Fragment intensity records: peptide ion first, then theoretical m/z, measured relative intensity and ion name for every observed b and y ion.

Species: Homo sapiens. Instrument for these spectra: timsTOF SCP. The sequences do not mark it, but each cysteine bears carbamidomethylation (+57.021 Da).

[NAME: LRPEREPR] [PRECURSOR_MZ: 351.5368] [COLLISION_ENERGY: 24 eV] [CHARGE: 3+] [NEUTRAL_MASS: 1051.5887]
peak_mz,RelativeIntensity,ion
270.19,3872,b2
272.17,4755,y2
279.16,6518,y4²⁺
326.70,8188,b5²⁺
343.68,5737,y5²⁺
367.25,5000,b3
391.22,6713,b6²⁺
392.21,9999,y6²⁺
401.21,5390,y3
439.75,6811,b7²⁺
496.29,6127,b4
557.32,2793,y4
783.41,3381,y6

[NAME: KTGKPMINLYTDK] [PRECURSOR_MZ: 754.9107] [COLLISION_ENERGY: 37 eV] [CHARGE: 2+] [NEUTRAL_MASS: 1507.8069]
peak_mz,RelativeIntensity,ion
363.19,1848,y3
415.27,9999,b4
526.25,5327,y4
643.36,3532,b6
753.38,2500,y6
866.46,2500,y7
983.57,2553,b9
1094.56,2827,y9
1146.63,2827,b10
1380.72,2610,y12

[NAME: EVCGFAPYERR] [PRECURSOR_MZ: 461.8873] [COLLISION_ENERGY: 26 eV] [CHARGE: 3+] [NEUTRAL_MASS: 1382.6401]
peak_mz,RelativeIntensity,ion
331.22,2849,y2
360.69,3374,y5²⁺
396.21,4179,y6²⁺
460.26,2013,y3
469.75,2878,y7²⁺
498.26,4365,y8²⁺
578.27,9999,y9²⁺
720.38,4025,y5

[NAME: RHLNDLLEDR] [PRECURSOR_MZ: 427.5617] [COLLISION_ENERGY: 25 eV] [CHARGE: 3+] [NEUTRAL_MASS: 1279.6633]
peak_mz,RelativeIntensity,ion
261.15,8432,b4²⁺
290.15,7738,y2
294.17,9999,b2
318.66,9389,b5²⁺
407.25,5043,b3
419.19,7651,y3
532.27,7738,y4
636.32,6869,b5
645.36,5131,y5
749.41,3999,b6
760.38,4521,y6
862.49,7480,b7
874.43,3564,y7